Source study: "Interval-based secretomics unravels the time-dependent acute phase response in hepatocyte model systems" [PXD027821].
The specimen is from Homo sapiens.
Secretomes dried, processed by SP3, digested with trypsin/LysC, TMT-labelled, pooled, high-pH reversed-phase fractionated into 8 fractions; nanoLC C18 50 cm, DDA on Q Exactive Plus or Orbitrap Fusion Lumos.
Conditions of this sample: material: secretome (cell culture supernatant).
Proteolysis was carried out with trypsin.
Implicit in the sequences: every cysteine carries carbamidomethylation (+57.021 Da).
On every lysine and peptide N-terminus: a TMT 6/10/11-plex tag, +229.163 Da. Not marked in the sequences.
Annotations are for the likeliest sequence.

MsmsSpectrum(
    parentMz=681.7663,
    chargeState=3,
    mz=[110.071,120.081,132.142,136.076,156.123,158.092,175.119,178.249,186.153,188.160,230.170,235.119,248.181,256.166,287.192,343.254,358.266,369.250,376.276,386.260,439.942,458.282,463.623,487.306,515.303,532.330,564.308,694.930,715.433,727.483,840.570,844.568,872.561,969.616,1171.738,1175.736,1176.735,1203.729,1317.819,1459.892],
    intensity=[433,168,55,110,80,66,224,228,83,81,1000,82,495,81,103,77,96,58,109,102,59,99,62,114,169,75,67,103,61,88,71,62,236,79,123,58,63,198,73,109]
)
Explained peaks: y1 175.119, y7 727.483, y8 840.570, y11 1171.738, b1 287.192, b2 386.260, b3 515.303, b4 872.561, b5 969.616, b7 1203.729, y1-NH3 158.092, a2 358.266, a3 487.306, a4 844.568, a7 1175.736, int LAA 256.166, int LAAL 369.250, imm. H 110.071, cleaved tag 230.170, a7 13C 1176.735
Proposed peptide: GVEKPPHLAALILAR
Conf.: 99%
Modifications: only the fixed ones; Mass error: +0.0 ppm; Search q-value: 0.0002; Protein: N-acylneuraminate cytidylyltransferase (CMAS, Q8NFW8); Organism: Homo sapiens; Order not fixed by the main ion series: P6-H7, A9-A14